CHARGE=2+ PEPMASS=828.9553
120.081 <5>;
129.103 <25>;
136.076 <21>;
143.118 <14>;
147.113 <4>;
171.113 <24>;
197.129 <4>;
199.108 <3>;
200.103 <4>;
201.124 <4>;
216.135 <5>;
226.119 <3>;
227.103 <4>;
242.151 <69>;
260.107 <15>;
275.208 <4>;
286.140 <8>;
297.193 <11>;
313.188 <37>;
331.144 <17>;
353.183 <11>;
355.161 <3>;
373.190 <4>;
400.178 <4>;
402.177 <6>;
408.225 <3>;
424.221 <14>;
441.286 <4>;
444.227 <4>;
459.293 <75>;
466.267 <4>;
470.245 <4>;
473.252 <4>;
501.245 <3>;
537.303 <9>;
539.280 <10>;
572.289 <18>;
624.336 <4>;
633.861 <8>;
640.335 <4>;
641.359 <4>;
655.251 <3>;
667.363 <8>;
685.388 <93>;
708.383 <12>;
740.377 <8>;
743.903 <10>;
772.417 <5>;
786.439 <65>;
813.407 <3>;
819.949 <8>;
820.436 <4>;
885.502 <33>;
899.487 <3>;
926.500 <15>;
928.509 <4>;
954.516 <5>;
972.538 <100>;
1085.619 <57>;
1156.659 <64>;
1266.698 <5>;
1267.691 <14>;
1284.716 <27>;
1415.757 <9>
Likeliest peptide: GLAMQALSVTPEPSKK
Estimated probability: 0.99
Chemical formula: C72H125N19O23S | Calculated monoisotopic mass: 1655.8916 Da | Matched intensity: 74% | From protein: Cobalamin binding intrinsic factor (CBLIF, P27352) | Residues: 227-242
What each peak is: 129.103 (y1-H2O), 143.118 (a2), 147.113 (y1), 171.113 (b2), 199.108 (TP internal), 200.103 (QA internal), 201.124 (LS internal), 216.135 (SK internal), 227.103 (PE internal), 242.151 (b3), 260.107 (MQ internal), 275.208 (y2), 313.188 (QAL internal), 331.144 (AMQ internal), 373.190 (b4), 441.286 (y4-H2O), 444.227 (LAMQ internal), 459.293 (y4), 473.252 (a5), 501.245 (b5), 539.280 (PEPSK internal), 572.289 (b6), 633.861 (y12-H2O²⁺), 667.363 (b7-H2O), 685.388 (y6), 708.383 (y13²⁺), 743.903 (y14²⁺), 786.439 (y7), 819.949 (precursor-H2O²⁺), 820.436 (precursor-NH3²⁺), 885.502 (y8), 954.516 (b10-H2O), 1085.619 (y10), 1156.659 (y11), 1266.698 (y12-H2O), 1267.691 (y12-NH3), 1284.716 (y12), 1415.757 (y13)

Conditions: Derived from Homo sapiens. Fragmentation was carried out by HCD.